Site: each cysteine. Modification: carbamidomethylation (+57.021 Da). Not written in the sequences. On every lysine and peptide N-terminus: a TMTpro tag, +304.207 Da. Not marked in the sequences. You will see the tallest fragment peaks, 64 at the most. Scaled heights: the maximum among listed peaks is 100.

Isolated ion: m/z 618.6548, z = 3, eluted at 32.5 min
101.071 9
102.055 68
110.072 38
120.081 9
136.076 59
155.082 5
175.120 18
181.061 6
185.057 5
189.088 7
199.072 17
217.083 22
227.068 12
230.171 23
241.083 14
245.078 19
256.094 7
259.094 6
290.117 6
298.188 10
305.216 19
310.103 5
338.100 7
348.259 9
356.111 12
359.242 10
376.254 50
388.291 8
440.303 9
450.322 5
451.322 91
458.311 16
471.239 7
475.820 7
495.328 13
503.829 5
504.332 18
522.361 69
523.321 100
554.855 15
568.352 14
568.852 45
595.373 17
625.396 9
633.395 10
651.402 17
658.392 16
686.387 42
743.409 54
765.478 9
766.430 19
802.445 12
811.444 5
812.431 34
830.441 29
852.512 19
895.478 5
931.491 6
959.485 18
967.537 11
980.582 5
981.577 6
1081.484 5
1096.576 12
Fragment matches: 102.06: imm E, 120.08: imm F, 136.08: imm Y, 189.09: int(SE-CO), 199.07: int(SE-H2O), 217.08: int(SE), 227.07: int(ED-H2O), 241.08: int(EE-H2O), 245.08: int(ED), 259.09: int(EE), 305.22: tag ion, 348.26: a1, 376.25: b1, 451.32: y1, 495.33: a2, 522.36: y2, 523.32: b2, 633.40: y3-H2O, 651.40: y3, 658.39: a3, 686.39: b3, 743.41: b4, 766.43: y4, 802.45: a5, 812.43: b5-H2O, 830.44: b5, 895.48: y5, 931.49: a6, 959.49: b6
Proposed peptide: AFYGSEEDEAK (99%)
Mods: only the fixed ones; Molecular formula: C70[13C]14H126N14[15N]4O28; Intensity explained: 67%; Backbone bonds with an ion: 10 of 10; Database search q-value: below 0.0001; Protein's organism: Mus musculus; Observed mass: 1852.943 Da; Stretches of unproven order: none
Apparently also in the isolation window: KAAAGELQEDSGLHVLAR, 4+, precursor 619.11. Ions: 175.12: y1, 359.24: y3, 458.31: y4, 595.37: y5, 765.48: y7, 852.51: y8, 967.54: y9, 1096.58: y10

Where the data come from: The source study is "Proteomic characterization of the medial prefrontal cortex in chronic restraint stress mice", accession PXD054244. The analysed material came from Mus musculus. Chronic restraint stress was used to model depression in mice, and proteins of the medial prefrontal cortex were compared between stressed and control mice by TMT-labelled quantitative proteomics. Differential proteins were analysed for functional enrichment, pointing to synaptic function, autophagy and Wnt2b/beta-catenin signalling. The proteins underwent trypsin digestion. Spectra were acquired on Orbitrap Fusion Lumos.